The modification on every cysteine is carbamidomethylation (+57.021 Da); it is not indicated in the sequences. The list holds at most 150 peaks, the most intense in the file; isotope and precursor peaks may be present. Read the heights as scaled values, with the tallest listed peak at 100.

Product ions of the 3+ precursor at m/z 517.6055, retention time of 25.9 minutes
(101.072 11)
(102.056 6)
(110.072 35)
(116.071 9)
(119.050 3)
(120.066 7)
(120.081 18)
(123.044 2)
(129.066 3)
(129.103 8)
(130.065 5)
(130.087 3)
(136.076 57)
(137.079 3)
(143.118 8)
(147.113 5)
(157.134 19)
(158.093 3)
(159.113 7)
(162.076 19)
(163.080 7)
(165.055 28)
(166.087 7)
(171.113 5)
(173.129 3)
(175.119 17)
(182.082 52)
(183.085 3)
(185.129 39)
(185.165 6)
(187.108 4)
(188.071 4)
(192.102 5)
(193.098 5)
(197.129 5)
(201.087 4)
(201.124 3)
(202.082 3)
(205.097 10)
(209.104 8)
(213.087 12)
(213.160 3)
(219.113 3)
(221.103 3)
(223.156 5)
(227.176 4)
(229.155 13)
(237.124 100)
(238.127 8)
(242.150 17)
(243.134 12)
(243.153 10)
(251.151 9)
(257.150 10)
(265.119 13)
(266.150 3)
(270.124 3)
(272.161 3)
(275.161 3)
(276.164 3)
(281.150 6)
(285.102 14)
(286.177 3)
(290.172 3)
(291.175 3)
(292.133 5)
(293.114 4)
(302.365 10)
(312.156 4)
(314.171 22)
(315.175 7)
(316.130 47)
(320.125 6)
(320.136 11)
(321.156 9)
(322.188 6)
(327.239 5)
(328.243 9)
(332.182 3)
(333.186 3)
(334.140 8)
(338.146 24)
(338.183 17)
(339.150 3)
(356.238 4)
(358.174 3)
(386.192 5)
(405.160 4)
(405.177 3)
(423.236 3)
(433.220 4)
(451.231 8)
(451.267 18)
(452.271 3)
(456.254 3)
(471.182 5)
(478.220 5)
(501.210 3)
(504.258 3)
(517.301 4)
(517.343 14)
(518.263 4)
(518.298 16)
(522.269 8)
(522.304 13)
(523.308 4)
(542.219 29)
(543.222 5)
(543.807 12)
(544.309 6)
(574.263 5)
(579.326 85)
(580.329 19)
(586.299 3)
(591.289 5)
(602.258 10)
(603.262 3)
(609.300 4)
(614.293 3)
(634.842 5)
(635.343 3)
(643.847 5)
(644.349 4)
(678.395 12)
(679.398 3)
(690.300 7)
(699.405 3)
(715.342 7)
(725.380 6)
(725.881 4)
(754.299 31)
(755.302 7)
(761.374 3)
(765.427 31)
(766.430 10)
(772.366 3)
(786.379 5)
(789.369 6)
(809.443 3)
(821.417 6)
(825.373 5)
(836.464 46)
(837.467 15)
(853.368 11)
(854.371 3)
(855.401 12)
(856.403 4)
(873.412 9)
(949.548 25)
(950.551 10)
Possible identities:
* TYQ[Deamidated]AHLASVGAIYR - 0.98
Modified residues: deamidation on Q3
Theoretical neutral mass: 1549.7889 Da
Precursor mass error: +3.7 ppm
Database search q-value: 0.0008
Precursor neutral mass: 1549.795 Da
Fragment matches: 237.124 a2, 579.326 y5, 136.076 imm. Y, 836.464 y8, 185.129 int(LA), 110.072 imm. H, 765.427 y7, 949.548 y9, 338.146 int(Q[Deamidated]AH), 580.329 y5+i, 157.134 int(LA-28), 451.267 y3, 242.150 int(GAI), 175.119 y1, 338.183 y2, 837.467 y8+i, 522.304 y4, 265.119 b2, 855.401 b8-18, 543.807 y10^2, 678.395 y6, 101.072 int(GA-28), 766.430 y7+i, 950.551 y9+i, 602.258 b5, 251.151 int(HL), 873.412 b8, 321.156 y2-17, 238.127 a2+i, 209.104 int(AH), 451.231 int(Q[Deamidated]AHL), 159.113 int(SV-28), 715.342 b6, 725.380 y13^2, 322.188 int(AHL), 544.309 y10^2+i, 643.847 y12^2, 223.156 int(HL-28), 634.842 y12-18^2, 786.379 b7, 574.263 a5, 201.087 int(Q[Deamidated]A), 187.108 int(SV), 644.349 y12^2+i, 293.114 int(YQ[Deamidated]), 856.403 b8-18+i, 725.881 y13^2+i, 523.308 y4+i, 501.210 int(YQ[Deamidated]AH), 635.343 y12-18^2+i, 679.398 y6+i, 158.093 y1-17, 129.066 int(GA), 272.161 int(LAS), 358.174 b6^2, 137.079 imm. Y+i, 603.262 b5+i, 339.150 int(Q[Deamidated]AH)+i, 452.271 y3+i

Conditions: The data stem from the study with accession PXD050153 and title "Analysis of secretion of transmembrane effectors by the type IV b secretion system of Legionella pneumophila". The sample material stems from Legionella pneumophila. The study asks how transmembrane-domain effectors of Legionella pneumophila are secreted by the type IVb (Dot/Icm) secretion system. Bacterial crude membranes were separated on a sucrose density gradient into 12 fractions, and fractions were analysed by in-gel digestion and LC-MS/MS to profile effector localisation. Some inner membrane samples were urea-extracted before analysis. The protease here was trypsin. Instrument and fragmentation method: Q Exactive, HCD.